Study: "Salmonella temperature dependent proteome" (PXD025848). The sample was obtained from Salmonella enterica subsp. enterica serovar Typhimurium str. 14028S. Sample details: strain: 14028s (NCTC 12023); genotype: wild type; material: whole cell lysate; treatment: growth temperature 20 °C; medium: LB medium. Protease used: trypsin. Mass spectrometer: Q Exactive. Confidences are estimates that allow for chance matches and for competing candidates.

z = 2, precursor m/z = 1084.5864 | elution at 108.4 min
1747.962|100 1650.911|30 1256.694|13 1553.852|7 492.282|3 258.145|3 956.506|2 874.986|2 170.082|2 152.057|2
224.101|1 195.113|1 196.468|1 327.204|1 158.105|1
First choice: SGLYPPPSLPAGLGTEAAGVVSK
ID confidence: possible, 60%
Peak labels:
1747.962|100[y19] 1650.911|30[y18] 1256.694|13[y14] 1553.852|7[y17] 492.282|3[internal-PPPSL] 258.145|3[b3] 956.506|2[none] 874.986|2[none] 170.082|2[none] 152.057|2[none]
224.101|1[none] 195.113|1[internal-PP] 196.468|1[none] 327.204|1[internal-AGVV] 158.105|1[none]